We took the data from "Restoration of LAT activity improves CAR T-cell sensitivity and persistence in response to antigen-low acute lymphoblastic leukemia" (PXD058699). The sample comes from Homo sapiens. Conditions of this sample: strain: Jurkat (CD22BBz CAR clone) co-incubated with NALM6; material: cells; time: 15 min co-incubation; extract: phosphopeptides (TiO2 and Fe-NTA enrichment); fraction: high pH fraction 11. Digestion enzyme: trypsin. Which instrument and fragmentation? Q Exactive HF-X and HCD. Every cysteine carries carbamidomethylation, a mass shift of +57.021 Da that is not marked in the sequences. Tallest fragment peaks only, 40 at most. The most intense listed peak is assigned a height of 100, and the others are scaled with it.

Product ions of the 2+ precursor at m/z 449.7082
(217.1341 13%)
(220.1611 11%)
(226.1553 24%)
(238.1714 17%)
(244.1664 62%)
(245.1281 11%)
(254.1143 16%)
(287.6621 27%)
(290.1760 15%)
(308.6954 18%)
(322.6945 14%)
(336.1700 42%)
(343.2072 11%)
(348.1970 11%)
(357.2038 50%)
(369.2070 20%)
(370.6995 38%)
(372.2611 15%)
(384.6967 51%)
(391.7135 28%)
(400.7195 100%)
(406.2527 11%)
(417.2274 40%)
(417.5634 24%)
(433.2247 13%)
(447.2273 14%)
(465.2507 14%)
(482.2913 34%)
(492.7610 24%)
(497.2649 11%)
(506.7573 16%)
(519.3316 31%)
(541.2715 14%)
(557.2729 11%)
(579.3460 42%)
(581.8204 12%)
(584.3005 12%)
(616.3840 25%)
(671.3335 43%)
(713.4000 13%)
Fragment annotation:
y2 +PK 244.1664
y3 +K 372.2611
y4 +F 519.3316
y5 +P 616.3840
y5++ 308.6954
y2-H2O 226.1553
y6-H3PO4++ 343.2072
b5-H3PO4 557.2729
prec-H3PO4++ 400.7195
Interpretation: DS[Phospho]PFKPK - 99%
Elemental formula: C38H60N9O14P; Explained intensity: 30%; Cleavages seen: 4 of 6; Order not fixed by the main ion series: D1-S2, P6-K7